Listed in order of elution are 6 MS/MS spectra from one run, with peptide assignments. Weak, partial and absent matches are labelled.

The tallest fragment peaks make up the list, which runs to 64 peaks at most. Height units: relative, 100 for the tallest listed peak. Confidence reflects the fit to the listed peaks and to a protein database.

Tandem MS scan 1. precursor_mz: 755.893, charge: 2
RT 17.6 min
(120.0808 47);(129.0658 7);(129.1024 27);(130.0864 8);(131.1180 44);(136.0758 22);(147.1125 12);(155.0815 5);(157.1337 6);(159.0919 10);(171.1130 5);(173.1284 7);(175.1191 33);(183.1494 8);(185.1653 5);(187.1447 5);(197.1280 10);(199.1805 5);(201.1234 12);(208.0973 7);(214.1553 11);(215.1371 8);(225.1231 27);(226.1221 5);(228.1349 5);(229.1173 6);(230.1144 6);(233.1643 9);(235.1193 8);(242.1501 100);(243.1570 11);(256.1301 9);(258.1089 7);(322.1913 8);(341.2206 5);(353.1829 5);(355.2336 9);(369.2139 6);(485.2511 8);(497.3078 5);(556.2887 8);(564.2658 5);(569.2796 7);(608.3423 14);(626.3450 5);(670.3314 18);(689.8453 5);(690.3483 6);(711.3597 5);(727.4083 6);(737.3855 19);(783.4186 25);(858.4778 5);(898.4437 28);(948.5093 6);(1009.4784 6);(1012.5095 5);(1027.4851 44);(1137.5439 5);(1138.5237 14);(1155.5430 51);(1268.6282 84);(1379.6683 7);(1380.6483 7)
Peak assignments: 175.12 = y1 | 322.19 = y2 | 485.25 = y3 | 556.29 = y4 | 670.33 = y5 | 783.42 = y6 | 898.44 = y7 | 1027.49 = y8 | 1155.54 = y9 | 1268.63 = y10 | 242.15 = b2 | 355.23 = b3 | 1009.48 = y8-H2O | 1137.54 = y9-H2O | 1138.52 = y9-NH3 | 1379.67 = y11-NH3 | 689.85 = y11-H2O 2+ | 225.12 = b2-NH3 | 214.16 = a2 | 201.12 = int DI-CO | 228.13 = int IN | 229.12 = int DI | 230.11 = int QE-CO | 258.11 = int QE | 120.08 = imm. F | 136.08 = imm. Y | 690.35 = y11-H2O 2+ iso1
Likeliest peptide: IQLQEDINAYFR via the M+1 peak
ID confidence: 99%
Alternative assignments: none in contention
Mods: none | Explained intensity: 65% | Precursor neutral mass: 1509.771 Da (M+1 peak)

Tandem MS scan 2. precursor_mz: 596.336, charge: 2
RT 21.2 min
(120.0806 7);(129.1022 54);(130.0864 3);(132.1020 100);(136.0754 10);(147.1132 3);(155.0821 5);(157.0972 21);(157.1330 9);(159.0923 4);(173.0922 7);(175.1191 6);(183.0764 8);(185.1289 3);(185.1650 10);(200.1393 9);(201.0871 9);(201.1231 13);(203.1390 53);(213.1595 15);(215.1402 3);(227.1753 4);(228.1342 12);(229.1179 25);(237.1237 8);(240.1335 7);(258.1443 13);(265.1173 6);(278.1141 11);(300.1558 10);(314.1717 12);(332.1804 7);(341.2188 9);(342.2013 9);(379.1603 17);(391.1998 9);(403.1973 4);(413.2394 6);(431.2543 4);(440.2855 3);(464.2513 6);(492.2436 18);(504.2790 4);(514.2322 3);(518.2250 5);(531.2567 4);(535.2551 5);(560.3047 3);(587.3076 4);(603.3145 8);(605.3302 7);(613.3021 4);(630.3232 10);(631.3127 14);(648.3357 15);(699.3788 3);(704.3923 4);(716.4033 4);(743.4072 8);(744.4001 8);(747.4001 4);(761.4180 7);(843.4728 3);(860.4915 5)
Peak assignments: 132.10 = y1 | 203.14 = y2 | 332.18 = y3 | 431.25 = y4 | 157.10 = b2 | 258.14 = b3 | 535.26 = b5 | 648.34 = b6 | 761.42 = b7 | 860.49 = b8 | 185.13 = y2-H2O | 314.17 = y3-H2O | 413.24 = y4-H2O | 240.13 = b3-H2O | 403.20 = b4-H2O | 518.23 = b5-NH3 | 630.32 = b6-H2O | 631.31 = b6-NH3 | 743.41 = b7-H2O | 744.40 = b7-NH3 | 843.47 = b8-NH3 | 129.10 = a2 | 173.09 = int EA-CO | 183.08 = int EA-H2O | 185.17 = int IV-CO | 200.14 = int NI-CO | 201.09 = int EA | 201.12 = int VT | 213.16 = int IV | 227.18 = int II | 228.13 = int NI | 229.12 = int VE | 237.12 = int TY-CO | 265.12 = int TY | 278.11 = int YN | 300.16 = int VEA | 341.22 = int NII | 342.20 = int IVE | 379.16 = int TYN | 391.20 = int YNI | 440.29 = int NIIV | 492.24 = int TYNI | 504.28 = int YNII | 136.08 = imm. Y
Likeliest peptide: GVTYNIIVEAL
ID confidence: 99%
Alternative assignments: none in contention
Mods: none | Explained intensity: 86% | Precursor neutral mass: 1190.657 Da | Specificity: one end was not made by the enzyme

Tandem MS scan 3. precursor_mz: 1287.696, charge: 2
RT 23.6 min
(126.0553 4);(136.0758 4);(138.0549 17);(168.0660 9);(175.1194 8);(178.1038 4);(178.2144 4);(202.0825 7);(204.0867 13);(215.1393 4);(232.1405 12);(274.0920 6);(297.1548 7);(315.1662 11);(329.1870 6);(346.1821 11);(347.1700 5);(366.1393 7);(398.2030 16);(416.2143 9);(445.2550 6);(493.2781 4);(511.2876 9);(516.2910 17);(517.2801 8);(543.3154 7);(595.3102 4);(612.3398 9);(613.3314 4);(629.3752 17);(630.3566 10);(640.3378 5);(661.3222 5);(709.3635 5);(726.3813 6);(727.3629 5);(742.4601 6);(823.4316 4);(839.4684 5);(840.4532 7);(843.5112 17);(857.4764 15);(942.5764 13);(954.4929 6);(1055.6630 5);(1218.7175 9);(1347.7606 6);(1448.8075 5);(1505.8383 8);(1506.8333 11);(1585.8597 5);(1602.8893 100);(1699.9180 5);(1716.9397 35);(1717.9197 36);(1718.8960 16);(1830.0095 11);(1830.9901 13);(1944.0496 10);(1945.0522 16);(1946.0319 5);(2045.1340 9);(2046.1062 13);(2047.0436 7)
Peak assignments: 175.12 = y1 | 232.14 = y2 | 346.18 = y3 | 445.26 = y4 | 516.29 = y5 | 629.38 = y6 | 742.46 = y7 | 843.51 = y8 | 942.58 = y9 | 1055.66 = y10 | 1218.72 = y11 | 1347.76 = y12 | 1448.81 = y13 | 1505.84 = y14 | 1602.89 = y15 | 1717.92 = y16 | 1830.99 = y17 | 1945.05 = y18 | 2046.11 = y19 | 202.08 = b2 | 315.17 = b3 | 416.21 = b4 | 630.36 = b6 | 857.48 = b8 | 1946.03 = b18 | 1585.86 = y15-NH3 | 1699.92 = y16-H2O | 297.15 = b3-H2O | 398.20 = b4-H2O | 511.29 = b5-H2O | 612.34 = b6-H2O | 613.33 = b6-NH3 | 726.38 = b7-H2O | 727.36 = b7-NH3 | 839.47 = b8-H2O | 840.45 = b8-NH3 | 954.49 = b9-H2O | 215.14 = int IT | 661.32 = int PGTEYI | 136.08 = imm. Y | 1506.83 = y14 iso1
Likeliest peptide: NSITLTNLN[Deamidated]PGTEYIVTIIAVNGR
ID confidence: 95%
Alternative assignments: NSITLTNLNPGTEYIVTIIAVNGR via the M+1 peak (5%)
Mods: deamidation on N9 | Explained intensity: 70% | Precursor neutral mass: 2573.377 Da

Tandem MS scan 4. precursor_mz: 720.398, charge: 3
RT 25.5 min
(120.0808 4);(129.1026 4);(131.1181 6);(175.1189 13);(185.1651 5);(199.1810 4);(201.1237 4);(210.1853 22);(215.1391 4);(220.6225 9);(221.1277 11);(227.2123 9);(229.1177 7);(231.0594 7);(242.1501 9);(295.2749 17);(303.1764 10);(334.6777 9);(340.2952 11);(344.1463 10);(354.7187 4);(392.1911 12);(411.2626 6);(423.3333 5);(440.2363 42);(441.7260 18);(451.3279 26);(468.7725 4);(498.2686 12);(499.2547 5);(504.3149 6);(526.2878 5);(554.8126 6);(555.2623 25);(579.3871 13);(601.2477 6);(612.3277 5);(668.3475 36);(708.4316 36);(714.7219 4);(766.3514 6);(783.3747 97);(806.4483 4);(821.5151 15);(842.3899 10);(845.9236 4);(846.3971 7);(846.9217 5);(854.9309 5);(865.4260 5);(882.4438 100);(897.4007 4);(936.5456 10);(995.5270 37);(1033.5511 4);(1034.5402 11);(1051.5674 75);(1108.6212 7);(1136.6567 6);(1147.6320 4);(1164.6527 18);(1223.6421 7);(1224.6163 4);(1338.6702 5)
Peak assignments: none
Likeliest peptide: no reliable match
Precursor neutral mass: 2158.172 Da

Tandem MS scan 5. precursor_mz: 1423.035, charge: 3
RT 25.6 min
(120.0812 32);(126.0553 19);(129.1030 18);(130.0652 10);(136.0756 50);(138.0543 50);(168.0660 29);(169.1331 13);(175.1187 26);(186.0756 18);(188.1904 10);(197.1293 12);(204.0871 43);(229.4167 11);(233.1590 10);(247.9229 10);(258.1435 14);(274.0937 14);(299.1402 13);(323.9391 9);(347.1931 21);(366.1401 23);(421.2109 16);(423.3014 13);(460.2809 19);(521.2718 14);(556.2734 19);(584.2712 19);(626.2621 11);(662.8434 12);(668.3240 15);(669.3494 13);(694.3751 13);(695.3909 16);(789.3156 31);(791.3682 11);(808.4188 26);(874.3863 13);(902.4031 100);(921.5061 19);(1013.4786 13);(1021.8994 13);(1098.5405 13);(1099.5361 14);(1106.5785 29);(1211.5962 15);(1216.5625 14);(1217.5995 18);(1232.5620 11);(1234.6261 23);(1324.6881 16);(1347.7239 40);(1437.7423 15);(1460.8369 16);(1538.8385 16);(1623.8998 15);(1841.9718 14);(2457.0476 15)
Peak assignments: 347.19 = y3 | 460.28 = y4 | 694.38 = y6 | 808.42 = y7 | 921.51 = y8 | 1106.58 = y10 | 1234.63 = y11 | 1347.72 = y12 | 1460.84 = y13 | 1623.90 = y14 | 626.26 = b6 | 789.32 = b7 | 902.40 = b8 | 1098.54 = b10 | 1211.60 = b11 | 1324.69 = b12 | 662.84 = b12 2+ | 129.10 = y1-H2O | 258.14 = y2-H2O | 1217.60 = y11-NH3 | 1013.48 = b18-NH3 2+ | 169.13 = int PV-CO | 197.13 = int PV | 120.08 = imm. F | 136.08 = imm. Y | 1099.54 = b10 iso1
Likeliest peptide: ASSHQDYIPVLLLVDDFEEQQN[Deamidated]TYILQNAINSFIAEK
ID confidence: 50%
Alternative assignments: ASSHQDYIPVLLLVDDFEEQQNTYILQNAINSFIAEK via the M+1 peak (15%); ASSHQDYIPVLLLVDDFEEQQ[Deamidated]NTYILQNAINSFIAEK (10%); ASSHQDYIPVLLLVDDFEEQ[Deamidated]QNTYILQNAINSFIAEK (10%)
Precursor neutral mass: 4266.083 Da

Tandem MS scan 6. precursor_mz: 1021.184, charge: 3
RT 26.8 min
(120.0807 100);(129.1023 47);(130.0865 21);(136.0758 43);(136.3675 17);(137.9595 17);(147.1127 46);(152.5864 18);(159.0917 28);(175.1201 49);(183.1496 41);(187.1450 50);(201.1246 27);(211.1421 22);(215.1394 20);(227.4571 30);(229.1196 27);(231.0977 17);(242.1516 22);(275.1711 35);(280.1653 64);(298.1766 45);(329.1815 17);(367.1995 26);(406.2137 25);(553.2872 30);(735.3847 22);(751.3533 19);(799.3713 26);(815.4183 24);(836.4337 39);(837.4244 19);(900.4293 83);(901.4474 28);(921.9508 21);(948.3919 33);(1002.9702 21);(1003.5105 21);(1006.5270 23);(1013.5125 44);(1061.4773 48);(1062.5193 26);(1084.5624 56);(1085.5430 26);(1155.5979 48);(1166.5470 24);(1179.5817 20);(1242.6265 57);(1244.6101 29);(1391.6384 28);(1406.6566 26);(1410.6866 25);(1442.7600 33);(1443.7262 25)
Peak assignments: 147.11 = y1 | 275.17 = y3 | 406.21 = y4 | 553.29 = y5 | 799.37 = y7 | 900.43 = y8 | 1013.51 = y9 | 1084.56 = y10 | 1155.60 = y11 | 1242.63 = y12 | 1442.76 = y14 | 215.14 = b2 | 948.39 = b9 | 1061.48 = b10 | 129.10 = y1-H2O | 130.09 = y1-NH3 | 201.12 = y2-NH3 | 735.38 = y7-CH4SO | 836.43 = y8-CH4SO | 1391.64 = b13-NH3 | 187.15 = a2 | 280.17 = int LSP-H2O | 298.18 = int LSP | 120.08 = imm. F
Likeliest peptide: TLSEDSSNNIFLSPISISAALTM[Oxidation]VFMGAK via the M+1 peak
ID confidence: 98%
Alternative assignments: none in contention
Mods: oxidation on M23 | Explained intensity: 58% | Precursor neutral mass: 3060.530 Da (M+1 peak)

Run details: Single run from the rat cardiomyoblast cell line H9c2, labelled GA. Sample conditions: strain: H9c2. Digested with trypsin. Fragmentation by HCD.